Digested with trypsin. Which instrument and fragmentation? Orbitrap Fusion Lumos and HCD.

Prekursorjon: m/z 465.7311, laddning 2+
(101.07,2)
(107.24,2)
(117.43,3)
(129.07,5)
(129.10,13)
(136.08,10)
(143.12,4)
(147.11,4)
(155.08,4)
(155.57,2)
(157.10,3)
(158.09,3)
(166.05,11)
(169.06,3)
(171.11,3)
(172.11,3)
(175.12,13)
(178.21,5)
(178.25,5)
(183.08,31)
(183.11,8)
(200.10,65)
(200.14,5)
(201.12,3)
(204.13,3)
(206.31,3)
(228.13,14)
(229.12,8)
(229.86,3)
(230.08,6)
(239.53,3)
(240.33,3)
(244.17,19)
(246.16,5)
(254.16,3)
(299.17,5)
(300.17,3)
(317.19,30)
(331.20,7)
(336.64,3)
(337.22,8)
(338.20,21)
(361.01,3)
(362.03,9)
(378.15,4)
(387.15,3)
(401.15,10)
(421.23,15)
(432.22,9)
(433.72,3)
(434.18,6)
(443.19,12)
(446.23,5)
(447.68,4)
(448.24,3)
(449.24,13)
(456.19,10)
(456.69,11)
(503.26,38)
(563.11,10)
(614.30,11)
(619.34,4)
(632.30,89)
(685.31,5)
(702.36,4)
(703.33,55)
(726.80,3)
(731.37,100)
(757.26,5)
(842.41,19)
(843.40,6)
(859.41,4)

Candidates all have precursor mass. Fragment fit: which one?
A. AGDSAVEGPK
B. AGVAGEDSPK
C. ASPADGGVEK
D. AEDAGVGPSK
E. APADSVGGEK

B, which is AGVAGEDSPK.

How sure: 99%
Fragment assignments: y1 147.11 | y2 244.17 | y3 331.20 | y4 446.23 | y6 632.30 | y7 703.33 | y9 859.41 | b2 129.07 | b3 228.13 | b4 299.17 | y1-H2O 129.10 | y7-H2O 685.31 | a2 101.07